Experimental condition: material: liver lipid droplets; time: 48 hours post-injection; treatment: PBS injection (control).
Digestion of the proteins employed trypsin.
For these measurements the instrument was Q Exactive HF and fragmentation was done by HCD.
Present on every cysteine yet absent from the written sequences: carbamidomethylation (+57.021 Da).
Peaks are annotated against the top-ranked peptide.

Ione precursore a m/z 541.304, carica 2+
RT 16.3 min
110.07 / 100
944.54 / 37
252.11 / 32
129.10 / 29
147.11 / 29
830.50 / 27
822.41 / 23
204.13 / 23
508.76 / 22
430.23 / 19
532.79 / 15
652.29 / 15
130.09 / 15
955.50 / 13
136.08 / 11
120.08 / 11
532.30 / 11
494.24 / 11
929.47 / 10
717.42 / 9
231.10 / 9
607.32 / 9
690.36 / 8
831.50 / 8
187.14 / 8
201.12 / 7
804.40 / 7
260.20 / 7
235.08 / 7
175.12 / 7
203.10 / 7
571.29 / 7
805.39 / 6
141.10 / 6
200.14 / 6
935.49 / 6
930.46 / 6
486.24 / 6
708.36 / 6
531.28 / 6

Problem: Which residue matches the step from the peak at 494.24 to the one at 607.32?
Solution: Between the peaks lies a gap of 113.08, matching leucine or isoleucine (L/I), for which the residue mass is 113.08.

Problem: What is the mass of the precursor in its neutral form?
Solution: Neutral mass: 1080.593 Da; formula: (m/z − 1.00728) × 2.

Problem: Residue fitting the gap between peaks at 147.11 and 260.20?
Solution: Delta = 113.09; match: leucine or isoleucine (L/I) (residue mass 113.08).

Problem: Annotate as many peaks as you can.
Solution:
* 147.11 = y1
* 260.20 = y2
* 717.42 = y6
* 830.50 = y7
* 944.54 = y8
* 252.11 = b2
* 494.24 = b4
* 607.32 = b5
* 708.36 = b6
* 822.41 = b7
* 935.49 = b8
* 129.10 = y1-H2O
* 130.09 = y1-NH3
* 235.08 = b2-NH3
* 690.36 = b6-H2O
* 804.40 = b7-H2O
* 805.39 = b7-NH3
* 532.30 = prec-H2O^2
* 532.79 = prec-NH3^2
* 110.07 = immonium H

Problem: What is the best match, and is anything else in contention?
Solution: HNLELTNIK
ID confidence: secure, 99%
Lower-ranked matches: none found